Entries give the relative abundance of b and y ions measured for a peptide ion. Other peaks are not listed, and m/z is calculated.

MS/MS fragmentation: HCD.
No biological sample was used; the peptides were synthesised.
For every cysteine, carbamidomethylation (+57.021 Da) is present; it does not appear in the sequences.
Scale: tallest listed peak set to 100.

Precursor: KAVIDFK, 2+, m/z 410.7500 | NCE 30
BEGIN PEAKS
147.113/37.0 <y1>
200.139/6.0 <b2>
294.181/100.0 <y2>
299.208/8.0 <b3>
409.208/20.0 <y3>
412.292/4.0 <b4>
522.292/14.0 <y4>
527.319/31.0 <b5>
621.361/25.0 <y5>
674.387/4.0 <b6>
692.398/51.0 <y6>
END PEAKS

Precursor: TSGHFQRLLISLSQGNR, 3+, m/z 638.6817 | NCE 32
BEGIN PEAKS
175.119/19.0 <y1>
189.087/10.0 <b2>
281.141/2.0 <y5(2+)>
289.162/1.0 <y2>
337.683/3.0 <y6(2+)>
346.183/16.0 <y3>
381.199/2.0 <y7(2+)>
383.167/20.0 <b4>
407.701/37.0 <b7(2+)>
437.741/2.0 <y8(2+)>
464.243/64.0 <b8(2+)>
474.242/20.0 <y4>
520.785/74.0 <b9(2+)>
530.236/7.0 <b5>
561.274/75.0 <y5>
577.327/33.0 <b10(2+)>
620.844/24.0 <b11(2+)>
628.875/16.0 <y11(2+)>
658.294/2.0 <b6>
674.358/34.0 <y6>
677.385/5.0 <b12(2+)>
692.905/38.0 <y12(2+)>
720.902/3.0 <b13(2+)>
761.390/100.0 <y7>
766.439/96.0 <y13(2+)>
784.931/2.0 <b14(2+)>
814.395/2.0 <b7>
834.968/14.0 <y14(2+)>
863.479/52.0 <y15(2+)>
874.474/47.0 <y8>
906.995/10.0 <y16(2+)>
927.480/5.0 <b8>
987.558/9.0 <y9>
1040.564/9.0 <b9>
1100.642/3.0 <y10>
1153.648/2.0 <b10>
1240.680/2.0 <b11>
END PEAKS

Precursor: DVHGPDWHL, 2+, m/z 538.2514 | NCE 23
BEGIN PEAKS
132.102/2.0 <y1>
215.103/2.0 <b2>
269.161/11.0 <y2>
352.162/40.0 <b3>
409.183/12.0 <b4>
431.204/100.0 <y7(2+)>
455.240/33.0 <y3>
472.704/49.0 <b8(2+)>
480.738/21.0 <y8(2+)>
506.236/1.0 <b5>
621.263/35.0 <b6>
667.320/13.0 <y5>
724.341/51.0 <y6>
807.342/10.0 <b7>
861.400/6.0 <y7>
944.401/2.0 <b8>
END PEAKS

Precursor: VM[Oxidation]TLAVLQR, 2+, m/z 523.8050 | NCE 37
BEGIN PEAKS
175.119/34.0 <y1>
247.111/55.0 <b2>
303.178/13.0 <y2>
348.159/22.0 <b3>
416.262/32.0 <y3>
515.330/38.0 <y4>
532.280/1.0 <b5>
586.367/88.0 <y5>
699.451/44.0 <y6>
800.499/100.0 <y7>
947.534/3.0 <y8>
END PEAKS

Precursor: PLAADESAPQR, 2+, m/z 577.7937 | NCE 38
BEGIN PEAKS
175.119/14.0 <y1>
211.144/54.0 <b2>
282.181/26.0 <b3>
400.230/18.0 <y3>
471.267/9.0 <y4>
558.299/33.0 <y5>
687.342/49.0 <y6>
802.369/28.0 <y7>
873.406/41.0 <y8>
944.443/100.0 <y9>
1057.527/36.0 <y10>
END PEAKS

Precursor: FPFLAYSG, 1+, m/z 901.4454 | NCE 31
BEGIN PEAKS
163.071/3.0 <y2>
245.128/100.0 <b2>
326.135/8.0 <y3>
392.197/67.0 <b3>
397.172/1.0 <y4>
505.281/39.0 <b4>
510.256/5.0 <y5>
576.318/39.0 <b5>
739.381/12.0 <b6>
754.377/6.0 <y7>
826.413/2.0 <b7>
END PEAKS

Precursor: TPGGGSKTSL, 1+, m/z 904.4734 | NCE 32
BEGIN PEAKS
199.108/12.0 <b2>
256.129/5.0 <b3>
313.151/7.0 <b4>
370.172/17.0 <b5>
448.277/35.0 <y4>
457.204/29.0 <b6>
535.309/17.0 <y5>
585.299/100.0 <b7>
592.330/12.0 <y6>
649.352/32.0 <y7>
686.347/48.0 <b8>
706.373/69.0 <y8>
773.379/39.0 <b9>
803.426/75.0 <y9>
END PEAKS

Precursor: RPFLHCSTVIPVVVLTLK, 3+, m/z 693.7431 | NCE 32
BEGIN PEAKS
147.113/7.6 <y1>
254.161/2.2 <b2>
260.197/5.4 <y2>
326.190/7.6 <b5(2+)>
361.245/9.8 <y3>
401.230/2.2 <b3>
406.205/21.7 <b6(2+)>
434.797/27.2 <y8(2+)>
449.721/18.5 <b7(2+)>
474.329/12.0 <y4>
500.245/48.9 <b8(2+)>
514.314/9.8 <b4>
549.779/32.6 <b9(2+)>
573.397/10.9 <y5>
591.397/14.1 <y11(2+)>
606.321/15.2 <b10(2+)>
651.373/25.0 <b5>
654.848/2.2 <b11(2+)>
672.465/19.6 <y6>
704.382/4.3 <b12(2+)>
753.916/4.3 <b13(2+)>
771.534/8.7 <y7>
803.450/1.1 <b14(2+)>
811.403/2.2 <b6>
868.587/100.0 <y8>
898.435/2.2 <b7>
981.671/15.2 <y9>
999.483/5.4 <b8>
1080.739/4.3 <y10>
1098.551/14.1 <b9>
1181.787/4.3 <y11>
1211.635/14.1 <b10>
1268.819/3.3 <y12>
END PEAKS

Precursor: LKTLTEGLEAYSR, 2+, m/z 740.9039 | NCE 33
BEGIN PEAKS
175.119/8.0 <y1>
242.186/41.0 <b2>
262.151/5.0 <y2>
343.234/20.0 <b3>
425.214/5.0 <y3>
456.318/4.0 <b4>
496.251/20.0 <y4>
557.366/2.0 <b5>
625.294/11.0 <y5>
684.362/18.0 <y12(2+)>
686.408/2.0 <b6>
738.378/6.0 <y6>
795.400/53.0 <y7>
856.514/1.0 <b8>
924.442/38.0 <y8>
1025.490/75.0 <y9>
1138.574/47.0 <y10>
1239.622/100.0 <y11>
1367.717/1.0 <y12>
END PEAKS

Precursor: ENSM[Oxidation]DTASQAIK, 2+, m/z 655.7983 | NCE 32
BEGIN PEAKS
147.113/79.0 <y1>
244.093/20.0 <b2>
260.197/28.0 <y2>
331.125/9.0 <b3>
331.234/31.0 <y3>
459.293/18.0 <y4>
490.740/11.0 <y9(2+)>
534.255/8.0 <y10(2+)>
546.325/61.0 <y5>
591.277/12.0 <y11(2+)>
617.362/73.0 <y6>
718.409/65.0 <y7>
833.436/100.0 <y8>
980.472/15.0 <y9>
1067.504/29.0 <y10>
END PEAKS

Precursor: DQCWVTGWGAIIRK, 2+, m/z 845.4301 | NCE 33
BEGIN PEAKS
147.113/7.0 <y1>
244.093/49.0 <b2>
303.214/12.0 <y2>
404.123/63.0 <b3>
416.298/7.0 <y3>
550.832/3.0 <y10(2+)>
590.203/12.0 <b4>
600.419/4.0 <y5>
657.441/30.0 <y6>
689.271/5.0 <b5>
723.887/5.0 <y12(2+)>
787.917/10.0 <y13(2+)>
790.319/2.0 <b6>
843.520/19.0 <y7>
900.541/54.0 <y8>
1001.589/100.0 <y9>
1100.657/53.0 <y10>
1286.737/28.0 <y11>
1446.767/14.0 <y12>
END PEAKS

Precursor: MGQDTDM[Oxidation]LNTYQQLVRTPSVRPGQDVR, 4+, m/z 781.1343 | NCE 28
BEGIN PEAKS
175.119/5.0 <y1>
189.069/5.0 <b2>
274.187/100.0 <y2>
317.128/13.0 <b3>
432.155/11.0 <b4>
533.202/3.0 <b5>
555.804/1.0 <y10(2+)>
569.992/1.0 <y15(3+)>
612.678/4.0 <y16(3+)>
648.229/3.0 <b6>
667.033/5.0 <y17(3+)>
671.347/2.0 <y6>
700.715/8.0 <y18(3+)>
738.729/26.0 <y19(3+)>
776.424/21.0 <y20(3+)>
795.265/1.0 <b7>
825.436/14.0 <y21(3+)>
863.778/21.0 <y22(3+)>
897.461/20.0 <y23(3+)>
935.803/28.0 <y24(3+)>
950.117/4.0 <b25(3+)>
978.489/3.0 <y25(3+)>
997.496/8.0 <y26(3+)>
END PEAKS

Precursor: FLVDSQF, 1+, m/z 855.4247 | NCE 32
BEGIN PEAKS
166.086/3.0 <y1>
261.160/100.0 <b2>
294.145/12.0 <y2>
360.228/12.0 <b3>
381.177/7.0 <y3>
475.255/16.0 <b4>
562.287/8.0 <b5>
END PEAKS

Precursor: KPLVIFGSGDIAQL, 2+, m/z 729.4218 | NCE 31
BEGIN PEAKS
132.102/7.0 <y1>
226.155/6.0 <b2>
260.160/42.0 <y2>
331.198/13.0 <y3>
339.239/9.0 <b3>
421.760/2.0 <b8(2+)>
438.307/35.0 <b4>
507.785/40.0 <b10(2+)>
551.392/33.0 <b5>
564.327/13.0 <b11(2+)>
599.845/8.0 <b12(2+)>
616.330/1.0 <y6>
663.874/4.0 <b13(2+)>
698.460/20.0 <b6>
755.481/7.0 <b7>
760.384/1.0 <y8>
842.513/7.0 <b8>
899.535/5.0 <b9>
907.452/3.0 <y9>
1014.562/100.0 <b10>
1127.646/55.0 <b11>
1198.683/69.0 <b12>
1326.742/6.0 <b13>
END PEAKS